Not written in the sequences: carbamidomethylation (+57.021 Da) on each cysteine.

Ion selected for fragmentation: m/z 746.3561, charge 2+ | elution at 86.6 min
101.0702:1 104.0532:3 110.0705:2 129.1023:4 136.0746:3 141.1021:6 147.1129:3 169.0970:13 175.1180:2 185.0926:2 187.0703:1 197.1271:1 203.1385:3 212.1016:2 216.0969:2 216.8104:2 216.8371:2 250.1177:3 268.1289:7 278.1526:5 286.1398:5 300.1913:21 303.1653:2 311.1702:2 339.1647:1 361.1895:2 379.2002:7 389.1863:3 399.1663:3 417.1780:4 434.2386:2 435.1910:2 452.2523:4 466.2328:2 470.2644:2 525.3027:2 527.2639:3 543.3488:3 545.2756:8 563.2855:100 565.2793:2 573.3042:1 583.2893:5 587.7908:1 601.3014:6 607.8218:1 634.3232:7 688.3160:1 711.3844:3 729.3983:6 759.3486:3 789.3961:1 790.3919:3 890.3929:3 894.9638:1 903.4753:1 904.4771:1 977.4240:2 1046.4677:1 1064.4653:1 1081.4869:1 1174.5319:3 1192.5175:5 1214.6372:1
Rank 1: KTDDVEAMSSQPAL
P(correct): 90%
Formula: C61H102N16O25S
Bonds covered: 7 of 13
Protein match: Microtubule-associated protein 1B (MAP1B, P46821)
Position in protein: 1477-1490
Observed mass: 1490.698 Da
Termini: one end was not made by the enzyme
Order not fixed by the main ion series: K1-E6, A13-L14
Peak labels: imm(Q) 101.0702, imm(M) 104.0532, y2 203.1385, y3 300.1913, b6 688.3160, b7 759.3486, b8 890.3929, b9 977.4240, b10 1064.4653, b11 1192.5175

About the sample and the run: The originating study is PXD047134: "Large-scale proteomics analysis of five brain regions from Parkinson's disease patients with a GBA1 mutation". Species: Homo sapiens. Cleavage enzyme: trypsin. Fragmentation by HCD; spectra measured on Q Exactive HF.